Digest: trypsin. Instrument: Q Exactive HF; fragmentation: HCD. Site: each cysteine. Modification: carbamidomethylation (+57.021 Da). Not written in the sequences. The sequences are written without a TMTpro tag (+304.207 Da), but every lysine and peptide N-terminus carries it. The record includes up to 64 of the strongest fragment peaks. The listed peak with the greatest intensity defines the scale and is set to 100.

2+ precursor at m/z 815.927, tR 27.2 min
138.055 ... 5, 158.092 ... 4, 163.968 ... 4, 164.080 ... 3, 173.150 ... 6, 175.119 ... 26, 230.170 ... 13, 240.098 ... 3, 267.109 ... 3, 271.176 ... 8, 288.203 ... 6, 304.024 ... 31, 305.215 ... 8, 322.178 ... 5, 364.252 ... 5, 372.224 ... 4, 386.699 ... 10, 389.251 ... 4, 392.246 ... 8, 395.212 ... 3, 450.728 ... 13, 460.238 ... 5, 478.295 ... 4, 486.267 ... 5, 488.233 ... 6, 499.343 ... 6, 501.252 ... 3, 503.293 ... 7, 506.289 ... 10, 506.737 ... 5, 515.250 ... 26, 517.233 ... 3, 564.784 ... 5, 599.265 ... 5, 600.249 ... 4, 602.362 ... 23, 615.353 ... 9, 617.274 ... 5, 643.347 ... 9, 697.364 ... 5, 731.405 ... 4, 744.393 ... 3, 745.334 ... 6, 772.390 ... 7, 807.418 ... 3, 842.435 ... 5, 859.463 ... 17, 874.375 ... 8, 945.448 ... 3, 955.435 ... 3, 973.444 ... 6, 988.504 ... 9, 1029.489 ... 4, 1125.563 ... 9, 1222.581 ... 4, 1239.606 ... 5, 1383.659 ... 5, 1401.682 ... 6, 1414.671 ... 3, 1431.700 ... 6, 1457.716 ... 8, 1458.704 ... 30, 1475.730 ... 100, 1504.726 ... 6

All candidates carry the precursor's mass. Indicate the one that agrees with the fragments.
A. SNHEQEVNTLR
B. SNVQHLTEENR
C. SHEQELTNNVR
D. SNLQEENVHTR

A.

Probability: 0.99
Fragment matches: y1-NH3 158.092 | y1 175.119 | int HE 267.109 | y2-NH3 271.176 | y2 288.203 | whole tag 305.215 | a1 364.252 | y3-NH3 372.224 | y3 389.251 | b1 392.246 | b5^2 450.728 | a2 478.295 | y4-NH3 486.267 | y4 503.293 | b2 506.289 | b6-NH3^2 506.737 | b6^2 515.250 | b7^2 564.784 | y5 602.362 | a3 615.353 | b3 643.347 | y6 731.405 | a4 744.393 | b4 772.390 | prec-NH3^2 807.418 | y7-NH3 842.435 | y7 859.463 | y8 988.504 | b6 1029.489 | y9 1125.563 | y10-NH3 1222.581 | y10 1239.606